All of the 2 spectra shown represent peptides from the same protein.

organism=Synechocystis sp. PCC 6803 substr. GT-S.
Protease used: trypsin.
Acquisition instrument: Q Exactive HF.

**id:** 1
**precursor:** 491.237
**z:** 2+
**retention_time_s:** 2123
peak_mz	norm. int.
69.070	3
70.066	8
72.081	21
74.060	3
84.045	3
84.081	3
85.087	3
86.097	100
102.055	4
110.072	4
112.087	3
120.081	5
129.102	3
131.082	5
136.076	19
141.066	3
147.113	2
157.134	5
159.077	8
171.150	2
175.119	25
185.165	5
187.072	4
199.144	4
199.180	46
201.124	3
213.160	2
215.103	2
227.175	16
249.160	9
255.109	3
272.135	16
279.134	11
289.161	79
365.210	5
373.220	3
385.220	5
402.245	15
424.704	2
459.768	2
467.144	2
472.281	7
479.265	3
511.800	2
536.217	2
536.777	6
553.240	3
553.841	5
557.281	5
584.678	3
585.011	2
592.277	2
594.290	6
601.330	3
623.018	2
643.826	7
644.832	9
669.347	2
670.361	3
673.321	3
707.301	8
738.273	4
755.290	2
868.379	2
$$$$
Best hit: ILSDC(triox)LNR
How sure: highly likely, 90%
Assignments: imm. L/I (86.097), imm. R-17 (112.087), y1 (175.119), a2 (199.180), internal-LS (201.124), b2 (227.175), y2-17 (272.135), y2 (289.161), y3-17 (385.220), y3 (402.245), internal-LSDC(triox) (467.144), y4-17 (536.217), y4 (553.240), y6-17 (738.273), y7 (868.379)

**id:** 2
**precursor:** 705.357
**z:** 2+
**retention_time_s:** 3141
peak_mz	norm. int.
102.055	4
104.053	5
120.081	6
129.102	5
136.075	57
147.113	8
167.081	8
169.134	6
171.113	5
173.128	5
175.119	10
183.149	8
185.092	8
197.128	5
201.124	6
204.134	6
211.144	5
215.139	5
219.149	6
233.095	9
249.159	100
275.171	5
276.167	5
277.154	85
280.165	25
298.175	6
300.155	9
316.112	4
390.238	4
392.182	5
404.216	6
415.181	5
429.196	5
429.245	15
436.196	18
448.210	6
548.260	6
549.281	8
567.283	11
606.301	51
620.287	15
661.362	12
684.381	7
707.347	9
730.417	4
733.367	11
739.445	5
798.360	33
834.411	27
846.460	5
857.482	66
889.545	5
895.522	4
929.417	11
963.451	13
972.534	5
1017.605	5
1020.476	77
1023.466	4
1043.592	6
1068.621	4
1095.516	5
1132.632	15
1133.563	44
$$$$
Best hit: LYIGEEVGIC(cam)TR
How sure: almost certain, 99%
Assignments: imm. E (102.055), imm. Y (136.075), internal-IG (171.113), y1 (175.119), a2 (249.159), y2 (276.167), b2 (277.154), internal-IGE (300.155), internal-GEE (316.112), b3 (390.238), internal-GEEV (415.181), internal-IGEE (429.196), b4-18 (429.245), y3 (436.196), y4 (549.281), y10(2+) (567.283), y5 (606.301), y7 (834.411), y8 (963.451), y9 (1020.476), y10 (1133.563)

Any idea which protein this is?
D-fructose 1,6-bisphosphatase class 2/sedoheptulose 1,7-bisphosphatase (slr2094, P73922).

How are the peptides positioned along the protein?
LYIGEEVGICTR (66-77), ILSDCLNR (157-164).

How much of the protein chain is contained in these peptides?
Covered residues: 20/345 (6%).